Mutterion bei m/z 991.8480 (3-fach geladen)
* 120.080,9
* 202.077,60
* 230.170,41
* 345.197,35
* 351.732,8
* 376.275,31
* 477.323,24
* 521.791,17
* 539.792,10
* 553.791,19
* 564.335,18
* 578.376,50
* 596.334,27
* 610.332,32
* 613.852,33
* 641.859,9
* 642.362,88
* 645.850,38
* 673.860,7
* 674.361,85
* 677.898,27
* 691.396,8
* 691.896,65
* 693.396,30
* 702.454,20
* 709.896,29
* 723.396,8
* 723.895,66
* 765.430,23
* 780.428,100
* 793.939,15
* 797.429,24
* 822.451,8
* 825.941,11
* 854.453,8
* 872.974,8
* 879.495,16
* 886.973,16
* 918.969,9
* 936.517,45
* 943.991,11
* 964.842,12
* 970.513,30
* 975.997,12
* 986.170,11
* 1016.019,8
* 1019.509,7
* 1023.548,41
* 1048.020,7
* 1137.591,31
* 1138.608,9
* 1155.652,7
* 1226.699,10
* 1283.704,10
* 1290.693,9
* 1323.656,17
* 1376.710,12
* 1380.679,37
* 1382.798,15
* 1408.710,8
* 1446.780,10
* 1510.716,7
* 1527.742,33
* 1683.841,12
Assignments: 376.275 is y1+, 477.323 is y2+, 578.376 is y3+, 693.396 is y4+, 780.428 is y5+, 879.495 is y6+, 936.517 is y7+, 1023.548 is y8+, 1137.591 is y9+, 1323.656 is y11+, 1380.679 is y12+, 1527.742 is y13+, 1683.841 is y15+, 345.197 is b1+, 702.454 is b2+, 351.732 is b2++, 553.791 is b5++, 610.332 is b6++, 1290.693 is b7+, 645.850 is b7++, 674.361 is b8++, 1446.780 is b9+, 723.895 is b9++, 797.429 is b10++, 825.941 is b11++, 854.453 is b12++, 918.969 is b13++, 975.997 is b14++, 1019.509 is b15++, 1048.020 is b16++, 1510.716 is y13-NH3+, 1155.652 is b6-CH4SO+, 1226.699 is b7-CH4SO+, 970.513 is precursor-CH4SO+++, 986.170 is precursor-NH3+++, 120.080 is imm F, 230.170 is intact tag
Best hit: (tmt)-DK(tmt)PM(ox)C(cam)IAGVFGGENSGVSDTTK(tmt) [0.99]
Modified residues: a TMT 6/10/11-plex tag on the N-terminus, a TMT 6/10/11-plex tag on K2, oxidation on M4, carbamidomethylation on C5 and a TMT 6/10/11-plex tag on K22 | Elemental formula: C118[13C]12H212N29[15N]3O42S2 | Calculated monoisotopic mass: 2972.5192 Da | Precursor mass error: +1.0 ppm | Bonds covered: 19 of 21 | Protein: Phenylalanine--tRNA ligase beta subunit (pheT, A0A411DMG8)

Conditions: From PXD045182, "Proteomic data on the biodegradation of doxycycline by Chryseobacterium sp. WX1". Source organism: Chryseobacterium sp. P567. The sample: strain: WX1; material: cells; time: 24 h; medium: doxycycline degradation medium. Proteins were cut into peptides with trypsin. Instrument: Orbitrap Exploris 480; fragmentation: HCD.